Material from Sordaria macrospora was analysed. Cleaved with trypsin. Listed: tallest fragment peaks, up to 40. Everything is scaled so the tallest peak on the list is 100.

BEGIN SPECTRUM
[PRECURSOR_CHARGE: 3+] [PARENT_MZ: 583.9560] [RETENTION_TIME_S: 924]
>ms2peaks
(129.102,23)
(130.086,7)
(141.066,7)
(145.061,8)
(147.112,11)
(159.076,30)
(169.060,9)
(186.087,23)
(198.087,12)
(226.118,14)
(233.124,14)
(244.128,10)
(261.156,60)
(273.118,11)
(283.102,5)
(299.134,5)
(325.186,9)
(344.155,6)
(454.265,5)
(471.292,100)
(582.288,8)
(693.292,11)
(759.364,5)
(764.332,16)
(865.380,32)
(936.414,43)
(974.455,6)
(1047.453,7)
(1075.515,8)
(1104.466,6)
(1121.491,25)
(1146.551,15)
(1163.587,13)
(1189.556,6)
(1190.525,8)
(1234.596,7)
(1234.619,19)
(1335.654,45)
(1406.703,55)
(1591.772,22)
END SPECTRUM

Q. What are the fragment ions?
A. 147.112: y1 +K; 261.156: y2 +N; 471.292: y4 +PL; 1163.587: y10; 582.288: y10 2+; 1234.619: y11 +A; 1335.654: y12 +T; 1406.703: y13 +A; 1591.772: y15 +GQ; 159.076: b2 +AS; 344.155: b4 +GQ; 129.102: y1-H2O; 130.086: y1-NH3; 244.128: y2-NH3; 454.265: y4-NH3; 759.364: y14-NH3 2+; 141.066: b2-H2O; 198.087: b3-H2O; 1146.551: b12-H2O; 145.061: int(SG); 186.087: int(GQ); 273.118: int(SGQ); 325.186: int(PLN)

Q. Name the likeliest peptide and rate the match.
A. ASGQATASGNRYDPLNK
Assignment confidence: 99%

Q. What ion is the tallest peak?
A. Ion: y4. m/z: 471.292. Corresponds to the last 4 residues (PLNK), charge 1+.

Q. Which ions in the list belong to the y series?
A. y1, y2, y4, y10, y11, y12, y13 and y15.

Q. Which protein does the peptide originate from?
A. Uncharacterized protein (SMACR_03133, A0A8S9A2A4), residues 315 to 331.